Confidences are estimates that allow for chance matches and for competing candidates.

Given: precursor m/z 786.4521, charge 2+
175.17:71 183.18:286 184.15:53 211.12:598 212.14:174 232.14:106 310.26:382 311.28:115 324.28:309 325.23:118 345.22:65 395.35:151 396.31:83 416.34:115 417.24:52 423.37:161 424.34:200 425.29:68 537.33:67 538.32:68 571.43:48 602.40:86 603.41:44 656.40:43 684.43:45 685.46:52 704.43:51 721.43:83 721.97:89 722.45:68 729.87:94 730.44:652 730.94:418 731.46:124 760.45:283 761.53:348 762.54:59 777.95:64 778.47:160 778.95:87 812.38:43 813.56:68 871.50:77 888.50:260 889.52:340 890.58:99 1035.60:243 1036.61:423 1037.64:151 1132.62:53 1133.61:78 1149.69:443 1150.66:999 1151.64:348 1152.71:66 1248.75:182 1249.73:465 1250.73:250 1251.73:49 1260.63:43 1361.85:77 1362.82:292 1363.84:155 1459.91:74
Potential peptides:
#1 IPLVNFQGTSVALGR 0.99
Formula: C71H118N20O20
Precursor mass error: +4.1 ppm
Intensity explained: 35%
Bond coverage: 12 of 14
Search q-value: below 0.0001
From protein: Ribosomal protein L7Ae/L30e/S12e/Gadd45 (Nmar_0352, A9A464)
Measured neutral mass: 1570.890 Da
Order not shown by the fragments: G8-T9, S10-V11
Marked peaks: y1 175.17, a2 183.18, b2 211.12, y2 232.14, b3 324.28, y3 345.22, a4 395.35, y4 416.34, b4 423.37, b5 537.33, y6 602.40, y6 M+1 603.41, a6 656.40, b6 684.43, y7-H2O 685.46, y14++ 729.87, y8 760.45, b7 812.38, y9-NH3 871.50, y9 888.50, y10 1035.60, y11-NH3 1132.62, y11 1149.69, y12 1248.75, y13 1361.85

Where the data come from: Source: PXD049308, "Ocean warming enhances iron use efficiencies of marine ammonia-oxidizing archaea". Taxonomy: Nitrosopumilus maritimus SCM1. The sample: strain: SCM1; material: whole cells; medium: trace metal clean medium with 1 mM ammonia. The protein sample was treated with trypsin for digestion. The peptides were measured on Orbitrap Fusion. Fragment masses are of low resolution, good to about 0.5 m/z.